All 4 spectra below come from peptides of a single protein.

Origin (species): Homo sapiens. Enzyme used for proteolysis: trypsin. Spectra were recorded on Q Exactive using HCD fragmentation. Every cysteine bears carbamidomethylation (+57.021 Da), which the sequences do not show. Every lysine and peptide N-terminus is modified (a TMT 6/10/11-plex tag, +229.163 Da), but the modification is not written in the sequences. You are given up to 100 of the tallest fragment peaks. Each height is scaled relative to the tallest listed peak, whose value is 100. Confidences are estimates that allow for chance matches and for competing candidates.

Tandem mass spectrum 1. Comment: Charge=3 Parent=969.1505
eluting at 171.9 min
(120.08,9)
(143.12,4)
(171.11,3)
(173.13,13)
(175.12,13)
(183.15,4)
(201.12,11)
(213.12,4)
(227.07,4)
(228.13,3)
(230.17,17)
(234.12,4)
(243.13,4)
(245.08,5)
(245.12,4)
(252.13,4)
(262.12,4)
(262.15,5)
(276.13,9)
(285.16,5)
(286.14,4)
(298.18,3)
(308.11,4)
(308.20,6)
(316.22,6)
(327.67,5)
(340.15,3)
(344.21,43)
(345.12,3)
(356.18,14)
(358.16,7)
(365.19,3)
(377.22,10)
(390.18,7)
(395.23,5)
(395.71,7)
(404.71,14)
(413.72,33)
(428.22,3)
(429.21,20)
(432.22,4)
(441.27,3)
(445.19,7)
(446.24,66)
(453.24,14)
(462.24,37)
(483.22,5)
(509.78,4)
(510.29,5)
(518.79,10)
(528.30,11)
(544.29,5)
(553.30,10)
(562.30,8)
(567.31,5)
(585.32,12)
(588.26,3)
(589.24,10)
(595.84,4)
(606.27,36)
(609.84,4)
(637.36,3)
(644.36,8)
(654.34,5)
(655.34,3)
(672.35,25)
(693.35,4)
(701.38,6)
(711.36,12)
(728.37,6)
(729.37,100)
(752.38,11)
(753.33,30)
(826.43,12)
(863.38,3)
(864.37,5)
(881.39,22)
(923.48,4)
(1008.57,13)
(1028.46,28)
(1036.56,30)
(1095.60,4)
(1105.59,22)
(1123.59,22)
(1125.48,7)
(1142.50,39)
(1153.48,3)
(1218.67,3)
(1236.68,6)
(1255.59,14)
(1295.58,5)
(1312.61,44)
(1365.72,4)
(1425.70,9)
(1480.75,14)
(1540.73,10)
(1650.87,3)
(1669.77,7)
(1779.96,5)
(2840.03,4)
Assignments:
175.12  y1
262.15  y2
446.24  y4
606.27  y5
753.33  y6
881.39  y7
1028.46  y8
1142.50  y9
1255.59  y10
1312.61  y11
1425.70  y12
1540.73  y13
1669.77  y14
344.21  b1
441.27  b2
528.30  b3
585.32  b4
672.35  b5
729.37  b6
826.43  b7
923.48  b8
1036.56  b9
1123.59  b10
1236.68  b11
1365.72  b12
1480.75  b13
1650.87  b15
245.12  y2-NH3
428.22  y4-H2O
429.21  y4-NH3
588.26  y5-H2O
589.24  y5-NH3
863.38  y7-H2O
864.37  y7-NH3
1125.48  y9-NH3
1295.58  y11-NH3
510.29  b3-H2O
567.31  b4-H2O
654.34  b5-H2O
711.36  b6-H2O
1105.59  b10-H2O
1218.67  b11-H2O
316.22  a1
644.36  a5
701.38  a6
1008.57  a9
1095.60  a10
143.12  internal LG-CO
171.11  internal LG
173.13  internal LS-CO
201.12  internal LS
227.07  internal ED-H2O
228.13  internal LN
234.12  internal NF-CO
243.13  internal IE
245.08  internal ED
252.13  internal GPP
262.12  internal NF
276.13  internal FQ
285.16  internal GLN
286.14  internal DLG
298.18  internal PLS
308.11  internal FC
308.20  internal PPL
340.15  internal IED-H2O
345.12  internal CPS
358.16  internal IED
390.18  internal NFQ
395.23  internal PPLS
432.22  internal GLNF
445.19  internal SIED
483.22  internal PSGSGP
637.36  internal PPLSIE
655.34  internal PLSIED
120.08  immonium F
230.17  cleaved tag
Candidates:
- NPSGSGPPLSIEDLGLNFQFCPSSR | 99%

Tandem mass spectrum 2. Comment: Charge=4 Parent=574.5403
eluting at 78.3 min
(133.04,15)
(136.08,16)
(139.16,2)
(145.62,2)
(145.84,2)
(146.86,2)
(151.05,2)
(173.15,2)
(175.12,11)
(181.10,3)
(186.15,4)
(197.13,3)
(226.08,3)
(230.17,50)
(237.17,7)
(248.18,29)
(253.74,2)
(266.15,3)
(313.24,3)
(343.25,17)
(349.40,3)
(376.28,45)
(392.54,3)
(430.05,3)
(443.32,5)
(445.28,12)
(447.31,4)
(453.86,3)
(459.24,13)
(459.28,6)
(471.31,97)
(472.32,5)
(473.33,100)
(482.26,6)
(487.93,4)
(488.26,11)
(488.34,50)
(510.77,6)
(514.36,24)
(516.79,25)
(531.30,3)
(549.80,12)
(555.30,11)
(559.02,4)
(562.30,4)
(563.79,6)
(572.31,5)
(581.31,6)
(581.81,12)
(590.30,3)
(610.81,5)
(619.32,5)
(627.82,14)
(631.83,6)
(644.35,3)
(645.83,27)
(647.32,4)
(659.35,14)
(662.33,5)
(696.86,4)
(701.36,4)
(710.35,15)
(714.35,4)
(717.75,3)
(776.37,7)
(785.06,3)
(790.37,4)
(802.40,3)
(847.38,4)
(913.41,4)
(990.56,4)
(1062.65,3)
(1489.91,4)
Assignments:
376.28  y1
473.33  y2
237.17  y2 2+
459.28  b4 2+
516.79  b5 2+
581.31  b6 2+
645.83  b7 2+
710.35  b8 2+
790.37  b9 2+
847.38  b10 2+
572.31  b6-H2O 2+
133.04  immonium C(cam)
230.17  cleaved tag
Candidates:
- DTNKDEEECNEPK | 98%

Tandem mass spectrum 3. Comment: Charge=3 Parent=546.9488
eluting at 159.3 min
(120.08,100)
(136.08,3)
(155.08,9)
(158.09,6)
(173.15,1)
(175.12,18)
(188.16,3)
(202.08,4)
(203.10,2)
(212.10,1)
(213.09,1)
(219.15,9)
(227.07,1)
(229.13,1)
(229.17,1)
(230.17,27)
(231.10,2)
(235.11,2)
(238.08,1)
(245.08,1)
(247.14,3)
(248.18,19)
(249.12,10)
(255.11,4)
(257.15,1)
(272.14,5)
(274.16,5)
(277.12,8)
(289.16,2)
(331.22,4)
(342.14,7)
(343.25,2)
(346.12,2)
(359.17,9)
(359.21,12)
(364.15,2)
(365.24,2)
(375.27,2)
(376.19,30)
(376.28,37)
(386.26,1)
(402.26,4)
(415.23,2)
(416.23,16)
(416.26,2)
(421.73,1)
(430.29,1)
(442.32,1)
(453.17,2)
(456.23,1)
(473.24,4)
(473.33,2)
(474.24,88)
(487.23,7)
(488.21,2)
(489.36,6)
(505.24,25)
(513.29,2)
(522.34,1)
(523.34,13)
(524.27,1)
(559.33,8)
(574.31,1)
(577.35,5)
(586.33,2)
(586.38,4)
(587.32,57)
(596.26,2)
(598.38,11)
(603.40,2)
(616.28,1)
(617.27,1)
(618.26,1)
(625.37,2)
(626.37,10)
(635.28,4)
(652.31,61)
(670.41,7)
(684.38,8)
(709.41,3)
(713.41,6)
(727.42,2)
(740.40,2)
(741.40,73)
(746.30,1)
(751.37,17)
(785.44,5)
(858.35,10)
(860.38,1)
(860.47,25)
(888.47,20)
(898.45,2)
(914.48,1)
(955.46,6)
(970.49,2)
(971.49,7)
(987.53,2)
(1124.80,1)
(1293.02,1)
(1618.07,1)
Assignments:
175.12  y1
289.16  y2
376.19  y3
505.24  y4
652.31  y5
751.37  y6
898.45  y7
955.46  y8
359.21  b1
474.24  b2
587.32  b3
684.38  b4
741.40  b5
888.47  b6
987.53  b7
158.09  y1-NH3
272.14  y2-NH3
359.17  y3-NH3
487.23  y4-H2O
488.21  y4-NH3
635.28  y5-NH3
456.23  b2-H2O
331.22  a1
559.33  a3
713.41  a5
860.47  a6
155.08  internal PG
202.08  internal SN
219.15  internal FV-CO
247.14  internal FV
249.12  internal FE-CO
277.12  internal FE
364.15  internal FES
415.23  internal LPGF
120.08  immonium F
230.17  cleaved tag
Candidates:
- EDLPGFVFESNR | 99%
Looks chimeric with: EGPITEDFFK [z=3] - y1 376.28, b2 416.23, b3 513.29, y2 523.34, b4 626.37, y3 670.41, b5 727.42, y4 785.44, y5 914.48, b7 971.49

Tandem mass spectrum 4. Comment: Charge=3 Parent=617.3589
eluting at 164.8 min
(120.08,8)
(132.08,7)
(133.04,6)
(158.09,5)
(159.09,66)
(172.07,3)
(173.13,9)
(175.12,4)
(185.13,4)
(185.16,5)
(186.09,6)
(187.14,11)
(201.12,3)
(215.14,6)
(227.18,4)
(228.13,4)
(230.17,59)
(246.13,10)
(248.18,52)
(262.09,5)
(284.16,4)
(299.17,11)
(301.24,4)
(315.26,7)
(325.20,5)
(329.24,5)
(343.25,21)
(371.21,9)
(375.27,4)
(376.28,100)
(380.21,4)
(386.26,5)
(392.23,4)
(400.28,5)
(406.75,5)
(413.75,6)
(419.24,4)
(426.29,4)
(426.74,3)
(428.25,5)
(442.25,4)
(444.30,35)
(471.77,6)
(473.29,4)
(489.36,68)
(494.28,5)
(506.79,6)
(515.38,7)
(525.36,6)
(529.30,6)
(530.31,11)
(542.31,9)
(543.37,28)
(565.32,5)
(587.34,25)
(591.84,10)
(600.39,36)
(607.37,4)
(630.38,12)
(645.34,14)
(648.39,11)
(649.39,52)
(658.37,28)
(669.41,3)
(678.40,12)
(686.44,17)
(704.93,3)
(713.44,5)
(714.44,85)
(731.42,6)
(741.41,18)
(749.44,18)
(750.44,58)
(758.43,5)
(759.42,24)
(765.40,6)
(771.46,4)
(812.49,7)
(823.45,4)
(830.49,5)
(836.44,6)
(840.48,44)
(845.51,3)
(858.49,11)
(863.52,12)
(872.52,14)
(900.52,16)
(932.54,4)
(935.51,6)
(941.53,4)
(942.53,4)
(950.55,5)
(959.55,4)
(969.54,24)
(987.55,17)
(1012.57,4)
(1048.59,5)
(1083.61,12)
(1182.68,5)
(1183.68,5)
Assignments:
376.28  y1
489.36  y2
649.39  y3
325.20  y3 2+
750.44  y4
863.52  y5
950.55  y6
343.25  b1
444.30  b2
543.37  b3
600.39  b4
714.44  b5
900.52  b6
987.55  b7
845.51  y5-H2O
932.54  y6-H2O
426.29  b2-H2O
525.36  b3-H2O
969.54  b7-H2O
1083.61  b8-NH3
1183.68  b9-H2O
315.26  a1
515.38  a3
686.44  a5
872.52  a6
959.55  a7
172.07  internal GN
173.13  internal TV-CO
187.14  internal LT-CO
201.12  internal TV
215.14  internal LT
262.09  internal TC
133.04  immonium C(cam)
159.09  immonium W
230.17  cleaved tag
Candidates:
- LTVGNWSLTCLK | 99%

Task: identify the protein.
E3 ubiquitin-protein ligase HECTD1 (HECTD1, Q9ULT8).